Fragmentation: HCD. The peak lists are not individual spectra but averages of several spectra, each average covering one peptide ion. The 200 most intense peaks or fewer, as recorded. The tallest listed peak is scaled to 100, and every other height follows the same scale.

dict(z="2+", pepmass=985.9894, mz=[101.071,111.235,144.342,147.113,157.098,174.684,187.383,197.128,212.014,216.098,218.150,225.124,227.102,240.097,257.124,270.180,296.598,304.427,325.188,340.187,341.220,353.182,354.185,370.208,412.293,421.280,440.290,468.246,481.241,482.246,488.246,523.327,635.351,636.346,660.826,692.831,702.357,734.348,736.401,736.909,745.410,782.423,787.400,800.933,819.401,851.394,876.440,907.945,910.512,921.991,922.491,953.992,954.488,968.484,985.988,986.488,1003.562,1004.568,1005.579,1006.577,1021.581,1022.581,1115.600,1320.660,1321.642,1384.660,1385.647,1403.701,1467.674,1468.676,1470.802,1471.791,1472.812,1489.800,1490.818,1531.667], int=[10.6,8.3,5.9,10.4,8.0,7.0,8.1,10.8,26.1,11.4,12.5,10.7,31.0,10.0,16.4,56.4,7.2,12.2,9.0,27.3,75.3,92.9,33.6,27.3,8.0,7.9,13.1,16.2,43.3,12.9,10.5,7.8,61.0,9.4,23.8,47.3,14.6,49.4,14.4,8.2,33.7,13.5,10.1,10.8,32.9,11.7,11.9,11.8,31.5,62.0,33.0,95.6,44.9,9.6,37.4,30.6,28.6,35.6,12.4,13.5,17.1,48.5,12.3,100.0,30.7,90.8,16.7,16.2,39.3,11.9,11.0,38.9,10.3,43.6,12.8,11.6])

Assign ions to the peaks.
y5+ at 635.351 | y6+ +F at 782.423 | y7+ +K at 910.512 | y11+ at 1384.660 | y11++ at 692.831 | y12+ +M(+15.99) at 1531.667 | y14++ +AV at 851.394 | y15++ +L at 907.945 | b2+ +GV at 157.098 | b3+ +L at 270.180 | b4+ +A at 341.220 | b5+ +V at 440.290 | y11-CH4SO+ at 1320.660 | y11-CH4SO++ at 660.826 | y14-CH4SO++ at 819.401 | b6-CH4SO+ at 523.327 | a5+ at 412.293 | precursor-CH4SO++ at 953.992 | precursor++ at 985.988 | DKFP internal at 488.246 | y5+ isotope at 636.346 | precursor-CH4SO++ isotope at 954.488 | precursor++ isotope at 986.488 | y11-CH4SO+ isotope at 1321.642 | y11+ isotope at 1385.647

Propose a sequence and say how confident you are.
GVLAVM(+15.99)PDM(+15.99)DKFPYTVR
Match probability: 99%

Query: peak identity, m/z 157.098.
m/z 157.098 corresponds to b2+, i.e. the first 2 residues (GV), charge 1+.

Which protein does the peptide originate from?
Polyribonucleotide nucleotidyltransferase (pnp, P05055), residues 410 to 426.